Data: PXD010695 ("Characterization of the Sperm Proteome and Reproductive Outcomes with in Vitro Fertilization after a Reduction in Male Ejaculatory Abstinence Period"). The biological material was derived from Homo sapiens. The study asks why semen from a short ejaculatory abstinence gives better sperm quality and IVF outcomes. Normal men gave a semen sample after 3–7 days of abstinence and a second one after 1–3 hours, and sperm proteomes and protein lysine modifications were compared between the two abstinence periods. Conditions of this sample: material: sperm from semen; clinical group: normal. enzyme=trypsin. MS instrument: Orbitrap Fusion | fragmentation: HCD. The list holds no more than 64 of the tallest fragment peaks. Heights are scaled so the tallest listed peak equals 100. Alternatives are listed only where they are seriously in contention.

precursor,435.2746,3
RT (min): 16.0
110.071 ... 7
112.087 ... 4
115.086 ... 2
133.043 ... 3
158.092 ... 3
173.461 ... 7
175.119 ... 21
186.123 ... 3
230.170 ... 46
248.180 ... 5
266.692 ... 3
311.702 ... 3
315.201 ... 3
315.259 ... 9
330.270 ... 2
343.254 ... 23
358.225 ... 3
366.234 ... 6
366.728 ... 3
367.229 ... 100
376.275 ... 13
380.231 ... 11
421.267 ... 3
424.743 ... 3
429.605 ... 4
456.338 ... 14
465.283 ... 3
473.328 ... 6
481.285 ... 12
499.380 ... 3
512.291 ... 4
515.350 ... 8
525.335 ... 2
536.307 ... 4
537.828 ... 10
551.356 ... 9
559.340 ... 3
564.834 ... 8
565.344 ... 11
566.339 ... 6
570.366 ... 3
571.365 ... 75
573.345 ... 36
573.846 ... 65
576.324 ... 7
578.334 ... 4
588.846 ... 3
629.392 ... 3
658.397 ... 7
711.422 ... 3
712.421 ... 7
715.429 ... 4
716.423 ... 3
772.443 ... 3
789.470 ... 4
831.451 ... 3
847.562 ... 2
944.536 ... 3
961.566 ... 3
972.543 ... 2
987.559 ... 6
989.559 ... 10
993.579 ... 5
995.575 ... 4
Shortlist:
#1 (+229.16)-ILDSNK(+229.16)R [confident]
Mods: a TMT 6/10/11-plex tag on the N-terminus and a TMT 6/10/11-plex tag on K6 | Theoretical neutral mass: 1302.8025 Da | Precursor error: -0.4 ppm | Backbone bonds with an ion: 6 of 6 | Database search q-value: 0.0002 | Protein: Transportin-1 (TNPO1, Q92973) | Position in protein: 497-503 | Species: Homo sapiens | Order taken from the database: none
Annotated peaks:
110.071 ... 7 (none)
112.087 ... 4 (immonium R-17)
115.086 ... 2 (none)
133.043 ... 3 (none)
158.092 ... 3 (y1-17)
173.461 ... 7 (none)
175.119 ... 21 (y1)
186.123 ... 3 (none)
230.170 ... 46 (tag ion)
248.180 ... 5 (none)
266.692 ... 3 (y2^2)
311.702 ... 3 (none)
315.201 ... 3 (y3-17^2)
315.259 ... 9 (a1)
330.270 ... 2 (none)
343.254 ... 23 (b1)
358.225 ... 3 (y4-18^2)
366.234 ... 6 (none)
366.728 ... 3 (none)
367.229 ... 100 (y4^2)
376.275 ... 13 (none)
380.231 ... 11 (none)
421.267 ... 3 (none)
424.743 ... 3 (y5^2)
429.605 ... 4 (none)
456.338 ... 14 (b2)
465.283 ... 3 (none)
473.328 ... 6 (none)
481.285 ... 12 (y6^2)
499.380 ... 3 (none)
512.291 ... 4 (none)
515.350 ... 8 (y2-17)
525.335 ... 2 (none)
536.307 ... 4 (none)
537.828 ... 10 (none)
551.356 ... 9 (none)
559.340 ... 3 (int SNK(+229.16))
564.834 ... 8 (none)
565.344 ... 11 (none)
566.339 ... 6 (none)
570.366 ... 3 (none)
571.365 ... 75 (b3)
573.345 ... 36 (none)
573.846 ... 65 (none)
576.324 ... 7 (none)
578.334 ... 4 (none)
588.846 ... 3 (none)
629.392 ... 3 (y3-17)
658.397 ... 7 (b4)
711.422 ... 3 (none)
712.421 ... 7 (none)
715.429 ... 4 (none)
716.423 ... 3 (y4-17)
772.443 ... 3 (b5)
789.470 ... 4 (none)
831.451 ... 3 (y5-17)
847.562 ... 2 (none)
944.536 ... 3 (y6-17)
961.566 ... 3 (y6)
972.543 ... 2 (none)
987.559 ... 6 (none)
989.559 ... 10 (none)
993.579 ... 5 (none)
995.575 ... 4 (none)